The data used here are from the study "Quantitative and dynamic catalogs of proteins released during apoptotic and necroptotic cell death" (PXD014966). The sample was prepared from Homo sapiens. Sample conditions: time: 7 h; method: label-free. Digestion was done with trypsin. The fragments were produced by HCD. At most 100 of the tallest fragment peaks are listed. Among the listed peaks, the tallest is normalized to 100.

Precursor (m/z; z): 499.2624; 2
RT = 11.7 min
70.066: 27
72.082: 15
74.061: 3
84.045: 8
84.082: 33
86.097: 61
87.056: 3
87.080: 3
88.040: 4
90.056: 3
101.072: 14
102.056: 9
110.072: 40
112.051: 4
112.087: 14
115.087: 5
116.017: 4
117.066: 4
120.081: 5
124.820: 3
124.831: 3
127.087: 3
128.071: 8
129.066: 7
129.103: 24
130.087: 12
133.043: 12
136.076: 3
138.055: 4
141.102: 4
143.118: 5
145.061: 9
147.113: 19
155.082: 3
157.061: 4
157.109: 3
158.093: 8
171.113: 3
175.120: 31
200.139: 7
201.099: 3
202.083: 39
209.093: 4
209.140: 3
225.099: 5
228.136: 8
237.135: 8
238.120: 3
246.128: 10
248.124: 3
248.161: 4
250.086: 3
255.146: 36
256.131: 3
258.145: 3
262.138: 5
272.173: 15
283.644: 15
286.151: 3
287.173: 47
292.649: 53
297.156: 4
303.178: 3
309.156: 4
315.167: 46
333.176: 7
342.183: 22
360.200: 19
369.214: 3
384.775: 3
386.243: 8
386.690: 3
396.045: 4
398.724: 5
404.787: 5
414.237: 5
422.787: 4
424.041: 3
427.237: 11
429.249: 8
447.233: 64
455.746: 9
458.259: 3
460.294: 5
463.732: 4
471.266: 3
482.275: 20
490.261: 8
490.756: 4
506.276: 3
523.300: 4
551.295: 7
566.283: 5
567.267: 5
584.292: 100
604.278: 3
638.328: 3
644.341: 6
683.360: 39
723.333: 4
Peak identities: 72.082 [imm V], 86.097 [imm L/I], 101.072 [internal-GA-CO], 110.072 [imm H], 112.087 [imm R-NH3], 117.066 [a2], 129.066 [internal-GA], 143.118 [internal-GL-CO], 145.061 [b2], 157.109 [y1-H2O], 158.093 [y1-NH3], 171.113 [internal-GL], 175.120 [y1], 202.083 [b3], 209.140 [internal-VH-CO], 225.099 [internal-HS], 228.136 [internal-GGL], 237.135 [internal-VH], 283.644 [y6-H2O^2+], 286.151 [y3-NH3], 287.173 [a4], 292.649 [y6^2+], 297.156 [b4-H2O], 303.178 [y3], 315.167 [b4], 333.176 [y7-H2O^2+], 342.183 [y7^2+], 360.200 [y4], 386.243 [a5], 398.724 [y8^2+], 414.237 [b5], 427.237 [y9^2+], 447.233 [y5], 455.746 [y10^2+], 490.261 [parent-H2O^2+], 523.300 [a6], 551.295 [b6], 566.283 [y6-H2O], 567.267 [y6-NH3], 584.292 [y6], 638.328 [b7], 683.360 [y7]
Proposed peptides:
1. SGGLVHSGGAR, secure
Modified residues: none
Elemental formula: C40H68N16O14
Calculated mass: 996.5101 Da
Precursor error: +0.2 ppm
Share of listed intensity explained: 65%
Backbone bonds with an ion: 9 of 10
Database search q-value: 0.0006
Protein's organism: Homo sapiens
Precursor neutral mass: 996.510 Da